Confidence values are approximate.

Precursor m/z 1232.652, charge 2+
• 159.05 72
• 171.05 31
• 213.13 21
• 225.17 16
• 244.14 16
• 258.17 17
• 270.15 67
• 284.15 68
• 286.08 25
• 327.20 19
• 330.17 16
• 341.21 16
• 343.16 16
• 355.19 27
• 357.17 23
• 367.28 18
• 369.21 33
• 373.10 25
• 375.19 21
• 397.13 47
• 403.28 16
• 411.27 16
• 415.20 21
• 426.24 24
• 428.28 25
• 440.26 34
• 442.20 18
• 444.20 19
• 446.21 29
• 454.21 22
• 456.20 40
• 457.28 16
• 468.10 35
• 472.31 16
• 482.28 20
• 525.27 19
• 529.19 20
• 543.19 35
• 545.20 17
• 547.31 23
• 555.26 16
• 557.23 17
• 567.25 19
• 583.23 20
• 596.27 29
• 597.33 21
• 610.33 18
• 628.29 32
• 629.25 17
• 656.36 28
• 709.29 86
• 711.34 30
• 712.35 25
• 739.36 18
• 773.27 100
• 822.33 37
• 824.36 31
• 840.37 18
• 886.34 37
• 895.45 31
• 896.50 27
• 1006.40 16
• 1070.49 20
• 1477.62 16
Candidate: GIVWPDAIAPFQVAILPM(+15.99)NMHK, 85%; GIVWPDAIAPFQVAILPMNM(+15.99)HK, 5%
Molecular formula: C115H178N28O28S2
Calculated mass: 2463.2807 Da
Bond coverage: 10 of 21
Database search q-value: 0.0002
Measured neutral mass: 2463.289 Da
Matched peaks for the leading candidate:
- 773.27: y6
- 159.05: Imm-W
- 284.15: y2
- 270.15: b3
- 397.13: y3-H2O
- 456.20: b4
- 886.34: y7
- 824.36: a8
- 171.05: b2
- 895.45: a9
- 711.34: a7
- 428.28: a4
- 415.20: y3
- 529.19: y4
- 1070.49: y9
- 525.27: a5
- 739.36: b7
- 457.28: b4+i

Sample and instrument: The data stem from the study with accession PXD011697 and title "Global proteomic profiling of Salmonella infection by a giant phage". Biological source: Salmonella phage SPN3US. The sample: material: cells; medium: M9CA medium with glucose. Proteins were digested with trypsin. Analysis was carried out on Orbitrap Fusion Lumos. Fragment tolerance: 0.5 m/z.